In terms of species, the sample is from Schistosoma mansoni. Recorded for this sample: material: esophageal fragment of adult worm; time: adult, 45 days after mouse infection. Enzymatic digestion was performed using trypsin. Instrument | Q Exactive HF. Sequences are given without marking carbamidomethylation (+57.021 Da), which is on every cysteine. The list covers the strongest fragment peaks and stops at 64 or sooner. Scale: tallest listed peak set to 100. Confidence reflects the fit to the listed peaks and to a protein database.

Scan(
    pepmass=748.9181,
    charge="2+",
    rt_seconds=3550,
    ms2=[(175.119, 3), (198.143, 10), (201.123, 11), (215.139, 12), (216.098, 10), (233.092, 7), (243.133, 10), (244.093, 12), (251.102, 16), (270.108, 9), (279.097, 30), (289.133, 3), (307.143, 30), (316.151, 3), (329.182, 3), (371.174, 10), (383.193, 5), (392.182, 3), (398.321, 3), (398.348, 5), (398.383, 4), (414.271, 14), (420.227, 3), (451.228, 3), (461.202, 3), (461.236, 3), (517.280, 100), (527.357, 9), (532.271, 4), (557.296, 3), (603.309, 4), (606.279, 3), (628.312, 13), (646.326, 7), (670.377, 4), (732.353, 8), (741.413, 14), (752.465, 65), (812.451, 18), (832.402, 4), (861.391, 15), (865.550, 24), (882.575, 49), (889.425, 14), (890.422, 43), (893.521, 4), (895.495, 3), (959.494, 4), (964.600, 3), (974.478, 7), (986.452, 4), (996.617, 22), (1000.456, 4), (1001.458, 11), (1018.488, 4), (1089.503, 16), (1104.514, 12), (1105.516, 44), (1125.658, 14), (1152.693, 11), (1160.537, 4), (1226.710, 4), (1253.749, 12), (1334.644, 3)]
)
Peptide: NETSSIIPQIGPIK (prob. 90%)
Theoretical neutral mass: 1495.8246 Da; Error: -2.0 ppm; Intensity explained: 19%; Cleavages seen: 6 of 13; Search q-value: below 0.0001; Residues whose order the peaks leave open: N1-E2, S4-I6, P8-Q9, G11-K14
Interpreted peaks:
a2	216.098
b2	244.093
y4	414.271
y5	527.357
y7	752.465
y8	865.550
y11	1152.693
y12	1253.749
Probably co-isolated: KLEADLAAM(ox)QADLEEAANEAK, charge 3, m/z 749.70; its peaks: y4 461.236, y5 532.271, b5 557.296, y6 603.309, b6 670.377, y7 732.353, b7 741.413, b8 812.451, y8 861.391, y9 974.478, y10 1089.503, y11 1160.537